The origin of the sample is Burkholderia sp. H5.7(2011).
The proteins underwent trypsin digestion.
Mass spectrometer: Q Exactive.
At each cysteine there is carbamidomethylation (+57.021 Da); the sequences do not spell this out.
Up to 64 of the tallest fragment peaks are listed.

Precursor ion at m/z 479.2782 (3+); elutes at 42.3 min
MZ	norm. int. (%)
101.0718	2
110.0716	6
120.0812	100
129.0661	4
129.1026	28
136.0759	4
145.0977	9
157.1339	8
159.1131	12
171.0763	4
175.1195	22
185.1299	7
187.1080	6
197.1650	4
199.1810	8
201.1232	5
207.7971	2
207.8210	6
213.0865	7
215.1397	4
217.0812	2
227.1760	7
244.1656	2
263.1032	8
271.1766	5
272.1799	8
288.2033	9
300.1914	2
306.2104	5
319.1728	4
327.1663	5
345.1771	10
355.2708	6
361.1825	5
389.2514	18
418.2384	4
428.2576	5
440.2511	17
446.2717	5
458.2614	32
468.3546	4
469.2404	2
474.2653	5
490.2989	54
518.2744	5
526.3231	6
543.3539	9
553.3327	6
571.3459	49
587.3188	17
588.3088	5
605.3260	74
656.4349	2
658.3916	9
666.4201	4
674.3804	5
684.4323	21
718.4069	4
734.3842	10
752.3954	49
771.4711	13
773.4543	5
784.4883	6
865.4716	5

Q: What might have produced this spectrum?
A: TDKLIIFDTTLR
Confidence: firm, 99%

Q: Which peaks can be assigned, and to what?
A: imm. F (120.0812); y1 (175.1195); internal LI-CO (199.1810); internal TL (215.1397); b2 (217.0812); internal LI (227.1760); internal FD (263.1032); y2-NH3 (271.1766); y2 (288.2033); b3-H2O (327.1663); b3 (345.1771); internal KLI (355.2708); y3 (389.2514); b4-H2O (440.2511); b4 (458.2614); internal KLII (468.3546); y4 (490.2989); a5 (543.3539); b5-H2O (553.3327); b5 (571.3459); y5-H2O (587.3188); y5 (605.3260); a6 (656.4349); b6-H2O (666.4201); b6 (684.4323); precursor++ (718.4069); y6-H2O (734.3842); y6 (752.3954); y7 (865.4716)

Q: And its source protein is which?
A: 2-isopropylmalate synthase (leuA_2, A0A102QCA8, Burkholderia cepacia), residues 2 to 13; the same sequence is also encoded elsewhere (other genes: 2).